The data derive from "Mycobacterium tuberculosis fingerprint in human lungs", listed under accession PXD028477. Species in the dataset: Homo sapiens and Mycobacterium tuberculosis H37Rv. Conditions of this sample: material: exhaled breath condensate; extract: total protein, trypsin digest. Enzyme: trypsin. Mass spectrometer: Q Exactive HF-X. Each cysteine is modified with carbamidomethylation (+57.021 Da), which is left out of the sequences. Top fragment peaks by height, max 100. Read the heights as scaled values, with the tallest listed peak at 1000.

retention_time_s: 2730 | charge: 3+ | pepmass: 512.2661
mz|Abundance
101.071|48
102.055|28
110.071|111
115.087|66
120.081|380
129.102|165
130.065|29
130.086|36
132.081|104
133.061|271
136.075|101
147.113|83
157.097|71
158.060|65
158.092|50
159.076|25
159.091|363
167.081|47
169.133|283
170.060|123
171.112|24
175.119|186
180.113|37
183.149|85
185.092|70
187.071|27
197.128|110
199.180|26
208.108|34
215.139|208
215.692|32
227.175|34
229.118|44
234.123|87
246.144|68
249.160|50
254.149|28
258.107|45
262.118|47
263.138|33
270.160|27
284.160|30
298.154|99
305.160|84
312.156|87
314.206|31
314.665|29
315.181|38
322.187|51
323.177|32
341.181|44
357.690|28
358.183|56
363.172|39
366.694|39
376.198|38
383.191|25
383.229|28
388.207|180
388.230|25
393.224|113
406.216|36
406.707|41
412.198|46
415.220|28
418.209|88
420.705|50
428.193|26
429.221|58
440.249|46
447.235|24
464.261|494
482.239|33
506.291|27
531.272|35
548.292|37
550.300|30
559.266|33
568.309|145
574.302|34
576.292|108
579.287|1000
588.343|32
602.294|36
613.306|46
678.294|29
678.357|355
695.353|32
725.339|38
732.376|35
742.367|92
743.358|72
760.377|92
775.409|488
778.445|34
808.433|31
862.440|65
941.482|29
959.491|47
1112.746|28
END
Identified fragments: {"175.119": "y1+", "322.187": "y2+", "393.224": "y3+", "464.261": "y4+", "579.287": "y5+", "678.357": "y6+", "775.409": "y7+", "388.207": "y7++", "862.440": "y8+", "959.491": "y9+", "315.181": "b2+", "158.092": "b2++", "429.221": "b3+", "576.292": "b4+", "760.377": "b6+", "305.160": "y2-NH3+", "376.198": "y3-NH3+", "447.235": "y4-NH3+", "941.482": "y9-H2O+", "602.294": "y11-NH3++", "298.154": "b2-NH3+", "412.198": "b3-NH3+", "559.266": "b4-NH3+", "742.367": "b6-H2O+", "420.705": "b7-NH3++", "157.097": "internal PS-CO", "159.076": "internal DA-CO", "167.081": "internal PS-H2O", "169.133": "internal PV-CO", "185.092": "internal PS", "187.071": "internal DA", "197.128": "internal PV", "234.123": "internal NF-CO", "258.107": "internal DAA", "262.118": "internal NF", "284.160": "internal SPV", "312.156": "internal PVD", "383.191": "internal PVDA", "120.081": "immonium F", "159.091": "immonium W"}
Candidates, best first:
  WKNFPSPVDAAFR - 99%
Modifications: none
Calculated mass: 1533.7728 Da
Mass error: +2.4 ppm
Bonds covered: 11 of 12
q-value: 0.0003
From protein: Hemopexin (HPX, P02790)
Residues: 90-102
Taxon: Homo sapiens